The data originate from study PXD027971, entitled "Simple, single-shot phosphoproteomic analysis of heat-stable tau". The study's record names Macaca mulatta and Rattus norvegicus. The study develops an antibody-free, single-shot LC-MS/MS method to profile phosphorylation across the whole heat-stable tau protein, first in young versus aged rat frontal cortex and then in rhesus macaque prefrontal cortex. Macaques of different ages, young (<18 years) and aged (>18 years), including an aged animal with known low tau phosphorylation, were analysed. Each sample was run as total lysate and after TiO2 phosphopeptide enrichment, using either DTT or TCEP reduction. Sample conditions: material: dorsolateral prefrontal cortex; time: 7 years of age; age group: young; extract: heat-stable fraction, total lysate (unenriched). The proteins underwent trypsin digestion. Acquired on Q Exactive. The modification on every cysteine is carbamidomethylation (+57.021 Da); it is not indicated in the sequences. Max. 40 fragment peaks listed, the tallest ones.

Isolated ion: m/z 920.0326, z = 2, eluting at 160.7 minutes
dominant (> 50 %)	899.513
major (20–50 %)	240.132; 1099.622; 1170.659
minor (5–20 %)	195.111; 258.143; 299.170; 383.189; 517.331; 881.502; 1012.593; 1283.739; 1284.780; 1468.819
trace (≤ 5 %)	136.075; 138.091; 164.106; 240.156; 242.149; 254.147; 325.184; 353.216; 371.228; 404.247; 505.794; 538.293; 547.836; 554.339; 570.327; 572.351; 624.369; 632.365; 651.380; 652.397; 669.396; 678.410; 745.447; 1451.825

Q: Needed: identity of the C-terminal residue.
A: K, lysine.

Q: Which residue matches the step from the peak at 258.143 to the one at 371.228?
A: Measured gap 113.085 versus residue mass 113.084: a match to leucine or isoleucine (L/I).

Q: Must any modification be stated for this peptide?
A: None.

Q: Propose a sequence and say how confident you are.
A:
* ASVLGQLASLPGLDLGSLK, 0.99

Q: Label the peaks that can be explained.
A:
- b3-H2O, 240.132
- int(QL), 242.149
- b3, 258.143
- int(LGQ), 299.170
- b4-H2O, 353.216
- b4, 371.228
- int(PGLD), 383.189
- y4, 404.247
- y5, 517.331
- b6-H2O, 538.293
- y6, 632.365
- b7-H2O, 651.380
- b7, 669.396
- y7, 745.447
- y9-H2O, 881.502
- y9, 899.513
- y10, 1012.593
- y11, 1099.622
- y12, 1170.659
- y13, 1283.739
- y15-NH3, 1451.825
- y15, 1468.819

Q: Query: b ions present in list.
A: b3, b4 and b7.